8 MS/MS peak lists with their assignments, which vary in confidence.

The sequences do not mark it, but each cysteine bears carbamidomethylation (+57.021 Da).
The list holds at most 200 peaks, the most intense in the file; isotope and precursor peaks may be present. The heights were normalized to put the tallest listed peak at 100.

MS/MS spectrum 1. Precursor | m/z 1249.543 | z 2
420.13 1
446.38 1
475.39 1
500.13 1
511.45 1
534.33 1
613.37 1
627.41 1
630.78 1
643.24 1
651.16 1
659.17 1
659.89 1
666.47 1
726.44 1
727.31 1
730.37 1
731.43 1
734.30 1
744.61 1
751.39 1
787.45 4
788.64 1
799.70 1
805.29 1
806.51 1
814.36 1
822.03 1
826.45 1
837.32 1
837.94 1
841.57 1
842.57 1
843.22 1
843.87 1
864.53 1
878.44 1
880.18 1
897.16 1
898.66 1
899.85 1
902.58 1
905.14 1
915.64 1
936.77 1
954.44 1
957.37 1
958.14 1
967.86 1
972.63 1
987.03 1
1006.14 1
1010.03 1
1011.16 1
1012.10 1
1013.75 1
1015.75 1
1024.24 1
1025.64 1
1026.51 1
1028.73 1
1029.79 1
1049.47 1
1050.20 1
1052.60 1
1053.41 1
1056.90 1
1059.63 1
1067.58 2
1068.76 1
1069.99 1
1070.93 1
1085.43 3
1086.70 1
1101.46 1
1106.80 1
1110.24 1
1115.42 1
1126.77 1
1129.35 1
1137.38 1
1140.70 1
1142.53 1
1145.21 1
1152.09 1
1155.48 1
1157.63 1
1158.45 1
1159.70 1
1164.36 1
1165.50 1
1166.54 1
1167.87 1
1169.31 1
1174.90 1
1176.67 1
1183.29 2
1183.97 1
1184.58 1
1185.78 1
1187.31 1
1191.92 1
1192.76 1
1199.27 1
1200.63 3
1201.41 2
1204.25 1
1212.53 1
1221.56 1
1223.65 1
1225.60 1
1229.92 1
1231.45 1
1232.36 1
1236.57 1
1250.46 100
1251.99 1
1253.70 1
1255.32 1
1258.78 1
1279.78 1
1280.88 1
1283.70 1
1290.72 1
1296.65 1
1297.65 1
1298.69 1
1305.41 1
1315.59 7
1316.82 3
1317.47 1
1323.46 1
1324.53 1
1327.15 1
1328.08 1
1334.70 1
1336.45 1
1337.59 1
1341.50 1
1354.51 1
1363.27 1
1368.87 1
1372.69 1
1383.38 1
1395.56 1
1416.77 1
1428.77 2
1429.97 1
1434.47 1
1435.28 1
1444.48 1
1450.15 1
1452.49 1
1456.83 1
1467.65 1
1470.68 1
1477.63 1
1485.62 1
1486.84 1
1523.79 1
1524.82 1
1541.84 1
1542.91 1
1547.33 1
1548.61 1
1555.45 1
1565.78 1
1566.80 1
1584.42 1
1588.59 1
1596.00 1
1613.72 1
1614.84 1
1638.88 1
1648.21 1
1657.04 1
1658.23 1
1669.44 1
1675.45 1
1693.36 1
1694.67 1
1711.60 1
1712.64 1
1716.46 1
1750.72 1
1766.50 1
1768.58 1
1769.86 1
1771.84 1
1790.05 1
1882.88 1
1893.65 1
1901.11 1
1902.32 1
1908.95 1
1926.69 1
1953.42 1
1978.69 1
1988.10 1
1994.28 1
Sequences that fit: no peptide assigned
Measured neutral mass: 2497.071 Da

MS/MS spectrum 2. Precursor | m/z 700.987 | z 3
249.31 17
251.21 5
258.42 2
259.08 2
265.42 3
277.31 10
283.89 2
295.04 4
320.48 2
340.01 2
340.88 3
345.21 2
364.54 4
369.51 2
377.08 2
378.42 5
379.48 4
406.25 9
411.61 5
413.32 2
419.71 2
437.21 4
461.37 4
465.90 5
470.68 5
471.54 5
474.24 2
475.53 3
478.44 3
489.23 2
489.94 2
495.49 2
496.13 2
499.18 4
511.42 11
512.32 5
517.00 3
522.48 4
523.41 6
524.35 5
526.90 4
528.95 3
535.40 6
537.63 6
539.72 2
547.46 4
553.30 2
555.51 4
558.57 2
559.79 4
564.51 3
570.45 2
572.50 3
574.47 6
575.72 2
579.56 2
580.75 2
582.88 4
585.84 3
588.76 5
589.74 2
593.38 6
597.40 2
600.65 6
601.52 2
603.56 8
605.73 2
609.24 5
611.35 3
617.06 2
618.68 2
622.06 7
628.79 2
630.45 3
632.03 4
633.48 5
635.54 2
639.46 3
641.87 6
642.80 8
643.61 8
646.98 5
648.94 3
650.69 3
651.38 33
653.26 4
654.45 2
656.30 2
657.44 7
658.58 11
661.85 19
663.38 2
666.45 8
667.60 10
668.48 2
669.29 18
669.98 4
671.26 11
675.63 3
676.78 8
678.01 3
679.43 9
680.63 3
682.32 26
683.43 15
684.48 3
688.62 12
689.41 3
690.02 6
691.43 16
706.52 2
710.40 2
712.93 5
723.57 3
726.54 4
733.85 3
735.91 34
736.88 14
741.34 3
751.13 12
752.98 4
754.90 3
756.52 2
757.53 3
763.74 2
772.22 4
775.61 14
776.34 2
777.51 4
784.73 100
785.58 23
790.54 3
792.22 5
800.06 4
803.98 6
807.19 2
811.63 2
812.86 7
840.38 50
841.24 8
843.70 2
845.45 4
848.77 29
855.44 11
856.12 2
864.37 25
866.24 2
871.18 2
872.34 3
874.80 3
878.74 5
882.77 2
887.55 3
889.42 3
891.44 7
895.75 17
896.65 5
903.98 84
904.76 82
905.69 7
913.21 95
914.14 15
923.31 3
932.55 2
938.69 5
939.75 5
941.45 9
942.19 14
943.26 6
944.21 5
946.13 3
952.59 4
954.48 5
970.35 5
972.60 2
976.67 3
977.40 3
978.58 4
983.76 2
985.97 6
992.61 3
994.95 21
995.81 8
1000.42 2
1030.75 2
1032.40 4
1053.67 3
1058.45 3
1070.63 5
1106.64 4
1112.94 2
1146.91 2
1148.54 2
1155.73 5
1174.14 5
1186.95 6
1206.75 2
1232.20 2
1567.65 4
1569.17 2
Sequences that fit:
1. LYEQPGEVDSLDS(ph)PSKEK (confidence 75%)
2. LYEQPGEVDSLDSPS(ph)KEK (confidence 25%)
Measured neutral mass: 2099.939 Da
Assigned peaks for the leading candidate:
a(2)	249.31
b(2)	277.31
b(3)	406.25
y(12)-98^2	658.58
b(6)-17	671.26
y(13)^2	735.91
y(14)-18^2	775.61
y(14)^2	784.73
b(15)-18^2	840.38
y(15)^2	848.77
b(16)-98^2 or y(16)-98^2	864.37
y(16)-18^2	903.98
y(16)^2 or b(16)^2	913.21
y(9)-98	972.60
y(9)	1070.63
y(14)	1567.65

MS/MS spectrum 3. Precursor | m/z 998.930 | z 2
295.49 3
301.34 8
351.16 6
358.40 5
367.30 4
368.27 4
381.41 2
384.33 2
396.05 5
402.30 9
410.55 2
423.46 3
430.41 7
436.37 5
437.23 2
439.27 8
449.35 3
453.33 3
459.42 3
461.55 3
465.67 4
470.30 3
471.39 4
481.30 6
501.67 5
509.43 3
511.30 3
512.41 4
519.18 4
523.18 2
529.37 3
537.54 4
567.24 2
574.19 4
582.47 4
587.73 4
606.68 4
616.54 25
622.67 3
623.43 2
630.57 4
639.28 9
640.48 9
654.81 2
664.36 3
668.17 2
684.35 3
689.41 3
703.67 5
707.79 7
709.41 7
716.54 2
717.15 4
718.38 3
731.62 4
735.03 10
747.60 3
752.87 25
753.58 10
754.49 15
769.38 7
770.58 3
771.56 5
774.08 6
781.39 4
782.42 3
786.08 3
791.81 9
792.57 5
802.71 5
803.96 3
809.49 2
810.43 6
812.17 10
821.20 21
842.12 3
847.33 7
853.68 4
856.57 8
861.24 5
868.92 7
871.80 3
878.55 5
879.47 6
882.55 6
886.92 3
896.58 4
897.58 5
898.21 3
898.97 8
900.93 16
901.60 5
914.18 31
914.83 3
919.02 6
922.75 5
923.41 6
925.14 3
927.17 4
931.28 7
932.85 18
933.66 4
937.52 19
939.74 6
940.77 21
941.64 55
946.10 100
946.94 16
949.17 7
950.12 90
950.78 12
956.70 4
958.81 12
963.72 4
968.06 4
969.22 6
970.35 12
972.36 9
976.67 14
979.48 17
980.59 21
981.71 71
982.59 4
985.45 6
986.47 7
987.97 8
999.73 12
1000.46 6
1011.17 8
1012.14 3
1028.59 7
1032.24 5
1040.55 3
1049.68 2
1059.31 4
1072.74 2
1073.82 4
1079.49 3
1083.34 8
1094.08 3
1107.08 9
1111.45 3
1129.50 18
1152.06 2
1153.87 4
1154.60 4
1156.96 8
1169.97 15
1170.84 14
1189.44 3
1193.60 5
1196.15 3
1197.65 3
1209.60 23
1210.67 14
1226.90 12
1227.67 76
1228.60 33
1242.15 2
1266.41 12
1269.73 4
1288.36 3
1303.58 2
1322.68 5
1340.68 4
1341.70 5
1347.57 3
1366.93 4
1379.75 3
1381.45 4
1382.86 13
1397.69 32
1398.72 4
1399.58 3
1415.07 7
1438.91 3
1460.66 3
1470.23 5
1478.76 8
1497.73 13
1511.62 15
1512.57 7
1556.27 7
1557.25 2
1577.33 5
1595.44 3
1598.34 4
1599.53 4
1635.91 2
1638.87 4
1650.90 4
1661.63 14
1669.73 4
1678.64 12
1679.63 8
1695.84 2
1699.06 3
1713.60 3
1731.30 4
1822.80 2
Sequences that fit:
1. GLADENGLGSNS(ph)ADDVTGPK (confidence 98%)
Mods: phosphorylation on S12
Calculated mass: 1995.8423 Da
Share of listed intensity explained: 32%
Measured neutral mass: 1995.845 Da
Order not fixed by the main ion series: G1-L2, A3-D4, G9-N11, S12-A13, D15-V16, G18-K20
Assigned peaks:
y(3)	301.34
y(4)	402.30
y(6)	616.54
b(7)-18	639.28
b(7)-17	640.48
b(8)-17	753.58
b(9)-18	809.49
b(9)-17	810.43
y(16)-18^2	812.17
y(16)^2	821.20
b(10)-18	896.58
b(10)-17	897.58
y(18)^2	914.18
p-98^2	950.12
y(10)-98	985.45
b(11)	1028.59
y(12)-98	1129.50
y(12)-18	1209.60
y(12)-18 13C	1210.67
y(12)	1227.67
y(12) 13C	1228.60
b(13)	1266.41
y(13)-18	1322.68
y(13)	1340.68
y(14)	1397.69
b(15)-18	1478.76
b(16)-98	1497.73
y(15)	1511.62
y(15) 13C	1512.57
b(17)-18	1678.64
b(17)-18 13C	1679.63

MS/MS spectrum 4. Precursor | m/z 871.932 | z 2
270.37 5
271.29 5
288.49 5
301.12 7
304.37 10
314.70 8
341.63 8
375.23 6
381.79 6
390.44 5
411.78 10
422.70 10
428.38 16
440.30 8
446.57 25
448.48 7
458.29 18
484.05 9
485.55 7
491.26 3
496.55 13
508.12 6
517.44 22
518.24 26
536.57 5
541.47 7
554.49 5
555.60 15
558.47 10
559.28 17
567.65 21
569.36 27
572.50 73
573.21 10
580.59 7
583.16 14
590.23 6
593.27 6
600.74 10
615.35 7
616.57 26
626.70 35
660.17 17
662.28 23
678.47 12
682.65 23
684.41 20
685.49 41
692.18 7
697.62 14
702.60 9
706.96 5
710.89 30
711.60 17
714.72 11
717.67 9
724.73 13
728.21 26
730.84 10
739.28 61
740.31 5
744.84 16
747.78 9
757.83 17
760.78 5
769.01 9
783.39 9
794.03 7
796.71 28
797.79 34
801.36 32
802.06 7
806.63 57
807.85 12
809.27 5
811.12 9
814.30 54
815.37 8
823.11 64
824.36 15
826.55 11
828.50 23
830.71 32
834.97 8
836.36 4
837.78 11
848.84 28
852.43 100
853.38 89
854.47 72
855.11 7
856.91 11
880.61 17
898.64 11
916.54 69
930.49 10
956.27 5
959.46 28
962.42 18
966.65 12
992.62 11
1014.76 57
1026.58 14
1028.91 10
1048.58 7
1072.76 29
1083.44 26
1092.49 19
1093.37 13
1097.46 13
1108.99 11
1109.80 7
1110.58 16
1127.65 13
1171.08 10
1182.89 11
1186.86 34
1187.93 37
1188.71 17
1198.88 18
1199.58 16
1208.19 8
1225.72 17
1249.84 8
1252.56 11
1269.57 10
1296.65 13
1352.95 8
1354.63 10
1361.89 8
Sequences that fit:
1. FGS(ph)ALNIETLVAAAER as its M+1 isotope (confidence 99%)
Mods: phosphorylation on S3
Calculated mass: 1740.8448 Da
Share of listed intensity explained: 15%
Measured neutral mass: 1741.849 Da (M+1 peak)
Order not fixed by the main ion series: F1-L5, T9-L10, E15-R16
Assigned peaks:
y(2)	304.37
y(3)	375.23
y(4)-18	428.38
y(5)	517.44
b(6)-98	572.50
y(6)	616.57
b(7)-98	685.49
y(7)-18	711.60
b(7)	783.39
y(8)	830.71
y(10)	1072.76
y(11)	1186.86
b(12)-98	1198.88
b(11)	1225.72
y(13)-18	1352.95

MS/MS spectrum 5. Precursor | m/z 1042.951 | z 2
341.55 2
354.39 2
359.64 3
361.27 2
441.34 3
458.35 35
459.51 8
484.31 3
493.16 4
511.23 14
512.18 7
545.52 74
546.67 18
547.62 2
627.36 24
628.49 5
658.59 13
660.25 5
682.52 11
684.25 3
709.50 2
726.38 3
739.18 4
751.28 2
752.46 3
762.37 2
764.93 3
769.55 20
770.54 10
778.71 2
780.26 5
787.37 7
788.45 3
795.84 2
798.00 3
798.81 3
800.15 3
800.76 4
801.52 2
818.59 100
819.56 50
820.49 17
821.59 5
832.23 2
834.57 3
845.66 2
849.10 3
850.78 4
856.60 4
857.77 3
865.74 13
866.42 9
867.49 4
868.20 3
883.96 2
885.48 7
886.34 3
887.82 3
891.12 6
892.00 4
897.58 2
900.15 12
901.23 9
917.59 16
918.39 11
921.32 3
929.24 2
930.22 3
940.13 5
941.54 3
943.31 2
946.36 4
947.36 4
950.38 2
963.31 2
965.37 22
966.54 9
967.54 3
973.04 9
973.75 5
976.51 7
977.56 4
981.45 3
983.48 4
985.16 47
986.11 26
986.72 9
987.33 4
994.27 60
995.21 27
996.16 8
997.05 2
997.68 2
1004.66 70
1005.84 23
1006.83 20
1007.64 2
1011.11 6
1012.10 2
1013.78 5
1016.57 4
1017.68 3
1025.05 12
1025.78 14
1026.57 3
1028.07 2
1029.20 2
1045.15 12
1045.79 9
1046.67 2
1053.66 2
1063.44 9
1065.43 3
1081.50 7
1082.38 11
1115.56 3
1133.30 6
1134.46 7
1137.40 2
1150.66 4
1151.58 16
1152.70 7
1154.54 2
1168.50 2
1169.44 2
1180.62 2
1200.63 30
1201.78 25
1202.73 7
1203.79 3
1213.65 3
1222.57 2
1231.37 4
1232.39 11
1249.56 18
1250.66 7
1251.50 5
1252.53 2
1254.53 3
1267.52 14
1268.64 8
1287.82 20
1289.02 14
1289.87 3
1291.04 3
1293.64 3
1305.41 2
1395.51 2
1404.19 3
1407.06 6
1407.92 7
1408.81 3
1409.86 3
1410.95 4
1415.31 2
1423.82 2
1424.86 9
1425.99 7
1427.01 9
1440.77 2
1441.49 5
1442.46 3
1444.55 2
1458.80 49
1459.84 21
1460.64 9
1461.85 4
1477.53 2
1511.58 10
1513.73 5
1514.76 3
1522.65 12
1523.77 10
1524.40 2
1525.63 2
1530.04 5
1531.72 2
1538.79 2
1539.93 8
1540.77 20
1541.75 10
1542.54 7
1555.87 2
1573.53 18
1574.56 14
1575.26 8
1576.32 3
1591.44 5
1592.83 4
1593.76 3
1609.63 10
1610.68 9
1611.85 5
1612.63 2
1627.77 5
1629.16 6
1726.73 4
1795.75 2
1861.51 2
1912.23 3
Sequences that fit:
1. STS(ph)GVDGNSPVSVCISPGER (confidence 65%)
2. ST(ph)SGVDGNSPVSVCISPGER (confidence 20%)
3. S(ph)TSGVDGNSPVSVCISPGER (confidence 15%)
Measured neutral mass: 2083.887 Da
Assigned peaks for the leading candidate:
y(3)	361.27
y(4)-17	441.34
y(4)	458.35
y(4) 13C	459.51
a(5)	484.31
y(5)	545.52
y(5) 13C	546.67
b(6)	627.36
b(6) 13C	628.49
y(6)	658.59
b(7)	684.25
b(9)-98	787.37
b(9)-98 13C	788.45
y(7)	818.59
y(7) 13C	819.56
y(17)^2	865.74
b(9)	885.48
b(9) 13C	886.34
y(18)-98^2	900.15
y(8)	917.59
b(10)-17	965.37
b(10)-17 13C	966.54
b(11)-98	983.48
p-98^2	994.27
y(9)	1004.66
y(9) 13C	1005.84
b(11)-18	1063.44
b(11)	1081.50
b(12)-18	1150.66
b(12)-17	1151.58
b(12)-17 13C	1152.70
b(12)	1168.50
y(11)	1200.63
y(11) 13C	1201.78
b(13)-18	1249.56
b(13)	1267.52
b(13) 13C	1268.64
y(12)	1287.82
y(12) 13C	1289.02
y(14)-18	1440.77
y(14)	1458.80
y(14) 13C	1459.84
b(15)-18	1522.65
b(15)	1540.77
b(15) 13C	1541.75
y(15)-18	1555.87
b(16)	1627.77

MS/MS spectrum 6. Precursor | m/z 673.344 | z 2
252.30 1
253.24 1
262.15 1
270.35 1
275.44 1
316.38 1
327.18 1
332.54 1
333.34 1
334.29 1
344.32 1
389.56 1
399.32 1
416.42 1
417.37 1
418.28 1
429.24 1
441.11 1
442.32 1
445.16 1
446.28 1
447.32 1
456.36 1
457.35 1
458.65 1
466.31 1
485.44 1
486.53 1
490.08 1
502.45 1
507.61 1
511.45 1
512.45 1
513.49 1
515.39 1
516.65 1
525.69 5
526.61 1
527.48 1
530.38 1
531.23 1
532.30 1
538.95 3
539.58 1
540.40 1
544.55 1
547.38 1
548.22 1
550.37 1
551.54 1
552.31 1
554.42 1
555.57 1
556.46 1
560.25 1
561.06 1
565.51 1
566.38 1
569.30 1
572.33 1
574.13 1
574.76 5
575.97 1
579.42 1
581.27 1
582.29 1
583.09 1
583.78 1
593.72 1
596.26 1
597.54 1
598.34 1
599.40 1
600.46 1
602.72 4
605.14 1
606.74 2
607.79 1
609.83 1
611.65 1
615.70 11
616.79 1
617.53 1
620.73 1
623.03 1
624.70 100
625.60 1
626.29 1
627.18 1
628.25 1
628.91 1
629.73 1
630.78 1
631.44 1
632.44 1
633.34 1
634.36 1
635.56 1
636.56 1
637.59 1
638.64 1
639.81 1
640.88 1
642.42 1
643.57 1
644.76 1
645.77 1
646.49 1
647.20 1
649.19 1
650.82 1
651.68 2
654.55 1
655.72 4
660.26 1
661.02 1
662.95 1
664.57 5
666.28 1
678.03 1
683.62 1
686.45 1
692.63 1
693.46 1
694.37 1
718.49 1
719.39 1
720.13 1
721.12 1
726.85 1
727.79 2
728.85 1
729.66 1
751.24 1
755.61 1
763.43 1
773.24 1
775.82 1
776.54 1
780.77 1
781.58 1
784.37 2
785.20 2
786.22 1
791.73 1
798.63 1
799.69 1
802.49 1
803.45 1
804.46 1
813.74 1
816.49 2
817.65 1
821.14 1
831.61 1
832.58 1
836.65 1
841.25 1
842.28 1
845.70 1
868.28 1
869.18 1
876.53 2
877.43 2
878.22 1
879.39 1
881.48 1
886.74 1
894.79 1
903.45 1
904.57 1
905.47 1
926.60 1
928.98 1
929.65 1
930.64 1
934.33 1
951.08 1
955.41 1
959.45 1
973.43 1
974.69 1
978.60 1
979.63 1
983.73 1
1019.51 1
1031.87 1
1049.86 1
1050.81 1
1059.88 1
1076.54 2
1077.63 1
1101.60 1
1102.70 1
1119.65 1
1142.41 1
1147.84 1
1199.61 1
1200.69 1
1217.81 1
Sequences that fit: no reliable match
Measured neutral mass: 1344.673 Da

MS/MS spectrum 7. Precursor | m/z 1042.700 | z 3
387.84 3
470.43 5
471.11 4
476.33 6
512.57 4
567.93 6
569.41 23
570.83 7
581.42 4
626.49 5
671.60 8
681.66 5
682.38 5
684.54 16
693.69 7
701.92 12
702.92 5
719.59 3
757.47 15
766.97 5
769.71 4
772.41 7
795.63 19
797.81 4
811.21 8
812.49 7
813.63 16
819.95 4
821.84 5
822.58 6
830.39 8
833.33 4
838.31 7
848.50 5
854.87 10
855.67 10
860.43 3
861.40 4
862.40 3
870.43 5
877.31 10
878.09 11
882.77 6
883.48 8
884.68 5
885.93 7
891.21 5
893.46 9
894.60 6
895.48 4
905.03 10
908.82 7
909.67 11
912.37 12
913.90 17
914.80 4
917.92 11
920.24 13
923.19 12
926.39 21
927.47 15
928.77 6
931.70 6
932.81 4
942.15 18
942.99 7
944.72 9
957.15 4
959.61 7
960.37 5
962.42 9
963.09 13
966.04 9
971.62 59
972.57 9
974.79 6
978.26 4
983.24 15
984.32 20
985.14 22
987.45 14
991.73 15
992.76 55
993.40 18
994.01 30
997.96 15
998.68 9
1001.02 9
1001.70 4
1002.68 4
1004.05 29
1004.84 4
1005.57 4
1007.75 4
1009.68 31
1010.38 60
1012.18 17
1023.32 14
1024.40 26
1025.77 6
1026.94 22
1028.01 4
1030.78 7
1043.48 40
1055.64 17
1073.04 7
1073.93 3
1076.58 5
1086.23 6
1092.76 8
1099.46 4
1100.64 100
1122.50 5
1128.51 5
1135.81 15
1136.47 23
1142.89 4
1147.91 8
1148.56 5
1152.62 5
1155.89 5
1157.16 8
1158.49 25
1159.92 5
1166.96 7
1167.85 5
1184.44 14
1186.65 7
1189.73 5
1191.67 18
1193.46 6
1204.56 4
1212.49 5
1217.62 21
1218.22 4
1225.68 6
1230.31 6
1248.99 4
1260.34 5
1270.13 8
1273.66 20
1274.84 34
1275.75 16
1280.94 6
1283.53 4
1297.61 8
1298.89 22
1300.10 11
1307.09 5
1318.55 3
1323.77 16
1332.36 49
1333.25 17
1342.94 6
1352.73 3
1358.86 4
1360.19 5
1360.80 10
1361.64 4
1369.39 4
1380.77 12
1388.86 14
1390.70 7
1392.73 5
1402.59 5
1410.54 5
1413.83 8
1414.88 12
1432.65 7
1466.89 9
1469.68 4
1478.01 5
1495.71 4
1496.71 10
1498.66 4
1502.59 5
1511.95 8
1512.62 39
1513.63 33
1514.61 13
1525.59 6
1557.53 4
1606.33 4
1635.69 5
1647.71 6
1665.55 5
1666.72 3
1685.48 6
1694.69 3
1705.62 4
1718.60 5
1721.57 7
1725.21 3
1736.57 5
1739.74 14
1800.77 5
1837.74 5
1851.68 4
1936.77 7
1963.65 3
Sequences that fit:
1. SNFIDDYAEEDS(ph)QEEDDDDEDYGSSR as its M+1 isotope (confidence 95%)
Mods: phosphorylation on S12
Calculated mass: 3124.0738 Da
Share of listed intensity explained: 32%
Protein's organism: Arabidopsis thaliana
Measured neutral mass: 3125.078 Da (M+1 peak)
Order not fixed by the main ion series: S1-I4, S12-E14, D17-E20, G23-R26
Assigned peaks:
y(5)	569.41
y(6)	684.54
y(12)^2	701.92
y(13)-18^2	757.47
b(14)-98^2 or y(7)	813.63
b(15)-98^2	878.09
y(15)-18^2	905.03
y(15)^2	913.90
b(15)-18^2	917.92
b(8)	926.39
b(8) 13C	927.47
y(16)^2	971.62
b(16)^2	984.32
b(17)-98^2	992.76
p-98^3	1009.68
b(9)	1055.64
y(18)^2	1100.64
y(19)^2	1135.81
b(19)-18^2	1147.91
y(10)	1158.49
b(10)	1184.44
y(20)^2	1217.62
y(11)	1273.66
y(21)^2	1274.84
y(22)^2	1332.36
b(22)^2	1360.80
y(23)^2 or b(23)^2	1388.86
y(12)	1402.59
b(13)-98	1496.71

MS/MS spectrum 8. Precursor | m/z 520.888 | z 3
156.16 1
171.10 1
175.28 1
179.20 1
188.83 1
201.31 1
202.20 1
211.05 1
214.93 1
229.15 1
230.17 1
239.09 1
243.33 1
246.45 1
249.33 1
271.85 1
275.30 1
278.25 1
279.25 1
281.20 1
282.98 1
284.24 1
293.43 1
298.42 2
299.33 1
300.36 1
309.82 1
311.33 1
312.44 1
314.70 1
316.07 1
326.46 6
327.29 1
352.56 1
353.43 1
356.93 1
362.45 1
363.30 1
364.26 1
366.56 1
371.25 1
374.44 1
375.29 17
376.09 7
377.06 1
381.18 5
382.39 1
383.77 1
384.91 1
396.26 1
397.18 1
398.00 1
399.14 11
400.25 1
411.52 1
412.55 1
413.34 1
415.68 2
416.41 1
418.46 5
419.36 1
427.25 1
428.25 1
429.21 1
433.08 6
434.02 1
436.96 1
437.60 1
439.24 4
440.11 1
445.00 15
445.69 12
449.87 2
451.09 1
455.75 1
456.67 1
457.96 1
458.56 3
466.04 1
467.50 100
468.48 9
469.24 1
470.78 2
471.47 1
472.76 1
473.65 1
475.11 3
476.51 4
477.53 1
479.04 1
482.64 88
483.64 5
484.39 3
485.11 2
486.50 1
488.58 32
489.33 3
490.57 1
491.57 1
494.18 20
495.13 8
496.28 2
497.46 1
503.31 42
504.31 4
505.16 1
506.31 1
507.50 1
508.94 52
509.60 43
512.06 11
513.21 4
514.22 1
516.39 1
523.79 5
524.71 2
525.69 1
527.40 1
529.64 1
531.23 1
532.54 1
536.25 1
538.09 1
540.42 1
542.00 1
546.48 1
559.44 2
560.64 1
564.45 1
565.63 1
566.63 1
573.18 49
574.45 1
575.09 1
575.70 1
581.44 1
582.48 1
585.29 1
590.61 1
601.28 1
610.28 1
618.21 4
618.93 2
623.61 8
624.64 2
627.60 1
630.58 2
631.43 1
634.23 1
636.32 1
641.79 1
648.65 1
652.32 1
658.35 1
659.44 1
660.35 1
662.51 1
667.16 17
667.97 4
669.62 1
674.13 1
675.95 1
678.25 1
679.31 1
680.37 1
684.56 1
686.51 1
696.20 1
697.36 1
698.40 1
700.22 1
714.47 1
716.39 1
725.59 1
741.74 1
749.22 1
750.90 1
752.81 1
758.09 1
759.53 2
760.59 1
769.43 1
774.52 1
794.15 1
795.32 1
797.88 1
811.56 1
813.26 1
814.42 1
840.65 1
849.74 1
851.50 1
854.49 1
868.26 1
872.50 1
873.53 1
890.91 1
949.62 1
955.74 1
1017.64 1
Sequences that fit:
1. EVSTLS(ph)DPGS(ph)PRR (confidence 98%)
Mods: phosphorylation on S6 and phosphorylation on S10
Calculated mass: 1559.6382 Da
Share of listed intensity explained: 35%
Measured neutral mass: 1559.642 Da
Order not fixed by the main ion series: E1-V2, S3-T4, L5-D7, P8-R13
Assigned peaks:
y(6)^2	375.29
b(4)-18	399.14
b(4)-18 13C	400.25
y(11)^3	445.00
y(8)-98^2	467.50
p-98^3	488.58
y(9)-98^2	523.79
y(9)^2	573.18
y(11)^2	667.16

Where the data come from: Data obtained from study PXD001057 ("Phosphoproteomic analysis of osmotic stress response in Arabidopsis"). The sample was prepared from Arabidopsis thaliana. The measurements were made on LTQ Orbitrap. Fragment tolerance: 0.5 m/z.